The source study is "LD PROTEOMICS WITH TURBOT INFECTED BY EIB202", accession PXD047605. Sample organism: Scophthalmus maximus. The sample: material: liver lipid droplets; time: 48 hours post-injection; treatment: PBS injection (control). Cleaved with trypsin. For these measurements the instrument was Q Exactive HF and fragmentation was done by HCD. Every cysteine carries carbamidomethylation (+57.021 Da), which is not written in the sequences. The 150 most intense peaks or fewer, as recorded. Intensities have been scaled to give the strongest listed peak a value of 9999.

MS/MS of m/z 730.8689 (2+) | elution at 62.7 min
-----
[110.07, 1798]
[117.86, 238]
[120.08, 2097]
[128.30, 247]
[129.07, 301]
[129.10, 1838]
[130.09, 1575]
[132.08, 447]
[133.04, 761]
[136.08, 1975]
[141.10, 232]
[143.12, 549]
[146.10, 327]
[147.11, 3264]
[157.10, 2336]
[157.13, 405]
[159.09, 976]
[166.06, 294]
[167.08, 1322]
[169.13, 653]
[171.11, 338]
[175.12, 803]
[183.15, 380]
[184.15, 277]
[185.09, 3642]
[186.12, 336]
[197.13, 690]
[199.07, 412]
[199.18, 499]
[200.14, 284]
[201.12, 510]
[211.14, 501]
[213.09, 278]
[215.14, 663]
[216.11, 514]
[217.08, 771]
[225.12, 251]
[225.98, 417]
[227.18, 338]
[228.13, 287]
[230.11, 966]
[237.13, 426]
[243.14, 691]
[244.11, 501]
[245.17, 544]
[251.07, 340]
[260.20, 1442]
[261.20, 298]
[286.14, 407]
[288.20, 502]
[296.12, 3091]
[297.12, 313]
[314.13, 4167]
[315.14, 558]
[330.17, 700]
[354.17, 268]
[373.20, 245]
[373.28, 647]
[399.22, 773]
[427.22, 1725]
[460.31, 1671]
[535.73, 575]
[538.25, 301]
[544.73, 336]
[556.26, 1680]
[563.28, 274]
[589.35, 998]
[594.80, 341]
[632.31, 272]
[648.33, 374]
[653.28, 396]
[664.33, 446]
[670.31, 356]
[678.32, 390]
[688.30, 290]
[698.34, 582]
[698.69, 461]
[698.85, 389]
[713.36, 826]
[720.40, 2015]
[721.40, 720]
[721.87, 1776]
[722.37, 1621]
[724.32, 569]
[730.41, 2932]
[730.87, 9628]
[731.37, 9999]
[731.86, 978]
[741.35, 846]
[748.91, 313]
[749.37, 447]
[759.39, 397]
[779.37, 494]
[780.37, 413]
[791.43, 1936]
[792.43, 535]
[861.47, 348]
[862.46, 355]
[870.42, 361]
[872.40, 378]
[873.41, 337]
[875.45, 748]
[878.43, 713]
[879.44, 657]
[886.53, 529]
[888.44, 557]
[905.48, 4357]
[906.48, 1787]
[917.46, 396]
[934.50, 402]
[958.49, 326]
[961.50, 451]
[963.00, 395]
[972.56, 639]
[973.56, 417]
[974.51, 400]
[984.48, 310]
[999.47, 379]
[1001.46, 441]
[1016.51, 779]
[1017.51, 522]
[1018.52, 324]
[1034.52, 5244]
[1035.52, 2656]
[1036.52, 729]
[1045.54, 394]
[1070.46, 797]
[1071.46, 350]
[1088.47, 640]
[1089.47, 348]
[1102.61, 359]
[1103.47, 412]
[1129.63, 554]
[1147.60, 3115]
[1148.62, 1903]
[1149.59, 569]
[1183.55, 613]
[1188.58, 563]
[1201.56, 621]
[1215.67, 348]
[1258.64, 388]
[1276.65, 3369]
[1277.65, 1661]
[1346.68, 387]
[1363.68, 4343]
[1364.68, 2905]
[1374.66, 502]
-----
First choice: PSELENAMESLIK
Probability correct: 0.99
Next best: none
Modifications: none
Formula: C62H105N15O23S
Calculated monoisotopic mass: 1459.7228 Da
Precursor error: +0.3 ppm
Intensity explained: 67%
Neutral mass: 1459.723 Da
Peaks accounted for:
ion	m/z
y1-18	129.10
y1-17	130.09
y1	147.11
a2	157.10
b2-18	167.08
b2	185.09
int SE-18	199.07
int LI-28	199.18
int SL	201.12
int EL-28	215.14
int SE	217.08
int EL-18	225.12
int LI	227.18
int EL	243.14
y2	260.20
y2 isotope	261.20
a3	286.14
b3-18	296.12
b3	314.13
b3 isotope	315.14
int SEL	330.17
y3	373.28
a4	399.22
b4	427.22
y4	460.31
b5-18	538.25
b5	556.26
y5	589.35
b6-17	653.28
b6	670.31
y6	720.40
y6 isotope	721.40
precursor-18^2+	721.87
precursor-18^2+ isotope	722.37
b7-17	724.32
precursor^2+	730.87
precursor^2+ isotope	731.37
precursor^2+ 2nd isotope	731.86
b7	741.35
y7	791.43
y8	905.48
y8 isotope	906.48
y9-18	1016.51
y9-18 isotope	1017.51
y9	1034.52
y9 isotope	1035.52
y9 2nd isotope	1036.52
b10	1088.47
b10 isotope	1089.47
y10	1147.60
y11-18	1258.64
y11	1276.65
y11 isotope	1277.65
y12	1363.68
y12 isotope	1364.68